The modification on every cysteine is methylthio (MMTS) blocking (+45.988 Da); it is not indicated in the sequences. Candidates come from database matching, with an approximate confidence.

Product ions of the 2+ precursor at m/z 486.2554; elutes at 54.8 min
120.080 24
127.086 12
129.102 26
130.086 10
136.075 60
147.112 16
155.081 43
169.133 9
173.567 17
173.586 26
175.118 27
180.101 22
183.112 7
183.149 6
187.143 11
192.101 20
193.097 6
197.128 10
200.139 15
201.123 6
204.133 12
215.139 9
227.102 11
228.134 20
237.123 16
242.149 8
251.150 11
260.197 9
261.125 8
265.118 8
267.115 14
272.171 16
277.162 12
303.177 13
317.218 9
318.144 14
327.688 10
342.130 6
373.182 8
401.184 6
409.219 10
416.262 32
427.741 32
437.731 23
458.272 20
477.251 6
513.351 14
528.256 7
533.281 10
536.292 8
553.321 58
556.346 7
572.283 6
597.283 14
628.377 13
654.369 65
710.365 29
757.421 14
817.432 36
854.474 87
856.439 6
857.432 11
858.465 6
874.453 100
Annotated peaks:
- a2, 127.09
- immonium Y, 136.08
- b2, 155.08
- y1, 175.12
- YT-CO internal, 237.12
- LQ internal, 242.15
- HL internal, 251.15
- YT internal, 265.12
- y4²⁺, 277.16
- y2, 303.18
- b3, 318.14
- y5²⁺, 327.69
- b4-H2O, 401.18
- y6²⁺, 409.22
- y3, 416.26
- y7²⁺, 437.73
- prec-H2O²⁺, 477.25
- y4-NH3, 536.29
- y4, 553.32
- y5, 654.37
- y6, 817.43
- y7-H2O, 856.44
- y7-NH3, 857.43
- y7, 874.45
Candidates:
1. PGYTHLQR	99%
PTMs: none
Calculated mass: 970.4985 Da
Backbone bonds with an ion: 7 of 7
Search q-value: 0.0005
Protein match: Argininosuccinate lyase (Asl, Q91YI0)

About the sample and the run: The biological material was derived from Mus musculus. Lacrimal glands lysed in 8 M urea buffer, sonicated; 200 µg protein digested with trypsin/Lys-C on S-Trap; nanoLC (C18, 120 min gradient) on Orbitrap Fusion, DDA top-20 HCD, label-free quantitation. Experimental condition: material: lacrimal gland; strain: BALB/c; health: healthy control; time: 38 weeks of age; extract: urea lysate, S-Trap tryptic digest. Proteins were digested with trypsin. Instrument = Orbitrap Fusion ETD; fragmentation = HCD.